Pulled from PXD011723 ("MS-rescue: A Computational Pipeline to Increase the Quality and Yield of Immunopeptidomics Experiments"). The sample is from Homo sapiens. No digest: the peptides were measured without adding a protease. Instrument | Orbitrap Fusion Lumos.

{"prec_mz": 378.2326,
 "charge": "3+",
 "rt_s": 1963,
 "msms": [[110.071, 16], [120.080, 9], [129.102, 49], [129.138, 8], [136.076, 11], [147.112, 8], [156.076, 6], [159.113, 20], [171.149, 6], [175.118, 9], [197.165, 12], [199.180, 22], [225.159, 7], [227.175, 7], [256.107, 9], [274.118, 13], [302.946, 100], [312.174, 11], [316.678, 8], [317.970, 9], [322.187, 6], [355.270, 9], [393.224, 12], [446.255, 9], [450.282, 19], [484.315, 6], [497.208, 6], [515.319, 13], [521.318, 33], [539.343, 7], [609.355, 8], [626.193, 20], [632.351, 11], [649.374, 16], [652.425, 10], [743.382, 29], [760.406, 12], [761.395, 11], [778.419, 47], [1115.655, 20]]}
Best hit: KLIEQAFRK
How sure: confident
Runners-up: -
Elemental formula: C52H89N15O13 | Calculated mass: 1131.6764 Da | Precursor mass error: -0.4 ppm | Cleavages seen: 6 of 8 | Observed mass: 1131.676 Da
Explained peaks:
120.080 → immonium F
129.102 → y1-H2O
147.112 → y1
225.159 → b2-NH3
316.678 → y5-NH3^2+
355.270 → b3
446.255 → y7^2+
450.282 → y3
484.315 → b4
521.318 → y4
632.351 → y5-NH3
649.374 → y5
760.406 → y6-H2O
761.395 → y6-NH3
778.419 → y6